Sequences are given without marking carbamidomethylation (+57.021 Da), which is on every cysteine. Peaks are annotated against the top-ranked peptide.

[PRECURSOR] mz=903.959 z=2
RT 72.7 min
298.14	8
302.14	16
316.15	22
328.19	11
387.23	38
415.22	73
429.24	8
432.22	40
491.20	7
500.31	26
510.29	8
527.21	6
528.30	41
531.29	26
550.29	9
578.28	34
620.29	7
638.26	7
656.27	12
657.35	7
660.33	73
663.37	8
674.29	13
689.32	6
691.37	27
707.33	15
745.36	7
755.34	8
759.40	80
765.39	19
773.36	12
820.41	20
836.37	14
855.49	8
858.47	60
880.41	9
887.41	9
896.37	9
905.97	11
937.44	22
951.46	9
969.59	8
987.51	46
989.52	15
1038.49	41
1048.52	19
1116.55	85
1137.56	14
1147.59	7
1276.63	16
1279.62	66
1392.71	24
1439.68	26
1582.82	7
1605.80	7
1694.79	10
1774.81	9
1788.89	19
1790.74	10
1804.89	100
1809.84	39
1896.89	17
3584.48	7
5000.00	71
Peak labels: {"432.22": "y3", "531.29": "y4", "660.33": "y5", "759.40": "y6", "858.47": "y7", "987.51": "y8", "1116.55": "y9", "1279.62": "y10", "1392.71": "y11", "316.15": "b3", "415.22": "b4", "528.30": "b5", "691.37": "b6", "820.41": "b7", "1048.52": "b9", "1147.59": "b10", "1276.63": "b11", "298.14": "b3-H2O", "510.29": "b5-H2O", "387.23": "a4", "500.31": "a5", "663.37": "a6", "302.14": "int SDV", "328.19": "int DVL"}
Leading candidate: ISDVLYEEVVEVQER
Posterior probability: 0.99
Formula: C79H127N19O29; Bond coverage: 10 of 14; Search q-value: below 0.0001; Neutral mass: 1805.903 Da

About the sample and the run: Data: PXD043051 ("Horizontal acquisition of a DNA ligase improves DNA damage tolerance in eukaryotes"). Species of origin: Adineta vaga. Proteins were proteolysed with trypsin. Spectra were acquired on timsTOF Pro.